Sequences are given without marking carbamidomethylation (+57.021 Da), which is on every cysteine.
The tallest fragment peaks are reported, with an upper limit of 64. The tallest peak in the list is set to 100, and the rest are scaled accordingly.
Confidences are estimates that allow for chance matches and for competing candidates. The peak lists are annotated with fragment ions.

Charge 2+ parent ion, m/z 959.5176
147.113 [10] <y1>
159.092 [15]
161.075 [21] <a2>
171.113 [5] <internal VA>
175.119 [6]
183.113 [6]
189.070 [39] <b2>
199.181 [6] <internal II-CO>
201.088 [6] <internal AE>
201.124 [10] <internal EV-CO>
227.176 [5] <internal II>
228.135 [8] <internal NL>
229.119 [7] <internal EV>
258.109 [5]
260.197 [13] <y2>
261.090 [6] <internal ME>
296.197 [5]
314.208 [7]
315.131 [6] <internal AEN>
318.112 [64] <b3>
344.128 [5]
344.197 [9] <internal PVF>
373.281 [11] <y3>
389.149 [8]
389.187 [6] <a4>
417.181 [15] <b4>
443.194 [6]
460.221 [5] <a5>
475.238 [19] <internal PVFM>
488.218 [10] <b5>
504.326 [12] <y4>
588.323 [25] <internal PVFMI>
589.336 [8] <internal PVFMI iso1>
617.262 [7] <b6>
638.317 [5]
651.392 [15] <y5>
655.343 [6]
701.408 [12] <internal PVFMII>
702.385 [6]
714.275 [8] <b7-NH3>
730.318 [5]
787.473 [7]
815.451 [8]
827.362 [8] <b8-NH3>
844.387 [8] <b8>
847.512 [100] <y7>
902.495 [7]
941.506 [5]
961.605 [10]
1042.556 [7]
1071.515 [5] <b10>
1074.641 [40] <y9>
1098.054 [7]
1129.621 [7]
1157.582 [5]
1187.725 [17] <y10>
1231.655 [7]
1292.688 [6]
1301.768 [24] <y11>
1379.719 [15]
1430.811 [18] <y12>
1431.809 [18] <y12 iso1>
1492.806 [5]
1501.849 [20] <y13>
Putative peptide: GMEVAENLNIPVFMIIK
ID confidence: confident, 99%
Modified residues: none
Molecular formula: C87H144N20O24S2
Calculated mass: 1917.0104 Da
Precursor mass error: +5.4 ppm
Matched intensity: 77%
Bond coverage: 13 of 16
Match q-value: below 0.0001
Order not fixed by the main ion series: G1-M2, N9-I10, P11-V12
Another precursor seems to contribute: VDYQHSPWLASGWIVETAGDITHLDTPALDELQR, 4+, precursor 959.23. Ions: 175.119 [y1], 730.318 [b6], 941.506 [y8], 1042.556 [y9], 1157.582 [y10]

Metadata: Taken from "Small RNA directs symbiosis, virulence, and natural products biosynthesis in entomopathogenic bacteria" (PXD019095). This sample is of Photorhabdus laumondii origin. Proteins were subjected to digestion with trypsin. Which instrument? Q Exactive.